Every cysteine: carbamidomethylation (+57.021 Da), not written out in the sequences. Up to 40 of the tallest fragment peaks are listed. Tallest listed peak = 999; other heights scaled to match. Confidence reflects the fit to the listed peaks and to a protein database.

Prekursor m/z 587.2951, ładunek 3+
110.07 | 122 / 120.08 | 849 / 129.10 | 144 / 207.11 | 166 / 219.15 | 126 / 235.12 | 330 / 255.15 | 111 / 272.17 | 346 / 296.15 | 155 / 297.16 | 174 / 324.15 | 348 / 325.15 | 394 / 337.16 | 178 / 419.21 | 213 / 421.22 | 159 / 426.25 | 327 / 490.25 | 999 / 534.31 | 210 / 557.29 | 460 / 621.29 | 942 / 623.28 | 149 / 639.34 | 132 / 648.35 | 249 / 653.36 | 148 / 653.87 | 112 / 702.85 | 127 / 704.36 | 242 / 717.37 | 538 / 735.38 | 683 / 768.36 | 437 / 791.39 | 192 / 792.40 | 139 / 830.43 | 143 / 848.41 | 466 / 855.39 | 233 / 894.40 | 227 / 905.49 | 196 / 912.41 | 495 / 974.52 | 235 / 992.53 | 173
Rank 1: PHSVIGGSLGSFMAM(ox)PR
Est. probability: 0.99
Modified residues: oxidation on M15 | Chemical formula: C76H122N22O22S2 | Calculated monoisotopic mass: 1758.8545 Da | Precursor error: +5.1 ppm | Bonds covered: 12 of 16 | Taxon: Homo sapiens
Fragment assignments:
  272.17 y2
  419.21 y3
  490.25 y4
  621.29 y5
  768.36 y6
  855.39 y7
  912.41 y8
  235.12 b2
  421.22 b4
  534.31 b5
  648.35 b7
  735.38 b8
  905.49 b10
  255.15 y2-NH3
  426.25 y4-CH4SO
  557.29 y5-CH4SO
  704.36 y6-CH4SO
  791.39 y7-CH4SO
  848.41 y8-CH4SO
  894.40 y8-H2O
  717.37 b8-H2O
  974.52 b11-H2O
  110.07 imm(H)
  120.08 imm(F)

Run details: The biological material was derived from Homo sapiens. The protease here was trypsin. The data were collected using HCD fragmentation.